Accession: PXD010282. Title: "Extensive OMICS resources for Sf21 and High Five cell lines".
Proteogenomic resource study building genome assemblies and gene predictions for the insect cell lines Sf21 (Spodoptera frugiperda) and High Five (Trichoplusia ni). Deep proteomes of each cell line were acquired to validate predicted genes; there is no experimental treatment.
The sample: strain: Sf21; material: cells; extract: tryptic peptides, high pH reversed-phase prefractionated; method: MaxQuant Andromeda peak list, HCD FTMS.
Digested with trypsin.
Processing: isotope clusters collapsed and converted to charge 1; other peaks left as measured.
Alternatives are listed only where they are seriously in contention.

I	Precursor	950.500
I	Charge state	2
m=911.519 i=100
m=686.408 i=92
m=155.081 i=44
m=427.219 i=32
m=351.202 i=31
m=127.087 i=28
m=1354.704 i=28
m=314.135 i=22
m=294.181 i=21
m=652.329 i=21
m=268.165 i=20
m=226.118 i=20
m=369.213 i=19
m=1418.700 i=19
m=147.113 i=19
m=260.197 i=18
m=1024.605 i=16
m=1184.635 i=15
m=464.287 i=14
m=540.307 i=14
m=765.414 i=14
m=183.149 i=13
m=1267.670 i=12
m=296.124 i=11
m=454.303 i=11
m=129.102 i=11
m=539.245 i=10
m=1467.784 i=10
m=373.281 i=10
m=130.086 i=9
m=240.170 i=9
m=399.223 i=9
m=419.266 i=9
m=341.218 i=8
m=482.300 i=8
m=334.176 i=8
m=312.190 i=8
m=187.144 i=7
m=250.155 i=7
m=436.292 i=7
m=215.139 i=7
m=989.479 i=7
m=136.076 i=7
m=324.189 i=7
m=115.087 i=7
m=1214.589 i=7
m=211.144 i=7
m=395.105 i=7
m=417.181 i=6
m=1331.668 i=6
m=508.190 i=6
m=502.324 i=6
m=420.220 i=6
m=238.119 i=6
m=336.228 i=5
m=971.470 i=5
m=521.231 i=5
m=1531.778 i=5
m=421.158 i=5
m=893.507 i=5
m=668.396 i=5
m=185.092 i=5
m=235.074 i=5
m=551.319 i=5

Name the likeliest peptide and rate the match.
  GPLTLSM(+15.99)C(+57.02)LPQPSEIIK, very strong

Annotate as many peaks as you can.
911.519 y8
686.408 y6
155.081 b2
427.219 internal PSEI
351.202 b4-H2O
127.087 a2
1354.704 y12-CH4SO
314.135 internal PSE
294.181 internal PLT-H2O
652.329 internal PQPSEI
268.165 b3
226.118 internal PQ
369.213 b4
1418.700 y12
147.113 y1
260.197 y2
1024.605 y9
1184.635 y10
464.287 b5-H2O
183.149 internal PL-CO
1267.670 y11-CH4SO
296.124 internal PSE-H2O
454.303 a5
129.102 y1-H2O
539.245 internal PQPSE
1467.784 y13-CH4SO
373.281 y3
130.086 y1-NH3
240.170 a3
341.218 a4
482.300 b5
312.190 internal PLT
187.144 internal LT-CO
250.155 b3-H2O
215.139 internal LT
989.479 b9
1214.589 b11
211.144 internal PL
395.105 internal SM(+15.99)C(+57.02)
1331.668 y11
508.190 internal LSM(+15.99)C(+57.02)
502.324 y4
971.470 b9-H2O
1531.778 y13
421.158 internal M(+15.99)C(+57.02)L
893.507 y8-H2O
668.396 y6-H2O
185.092 internal PS
235.074 internal SM(+15.99)
551.319 b6-H2O

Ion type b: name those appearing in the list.
b2, b3, b4, b5, b9 and b11.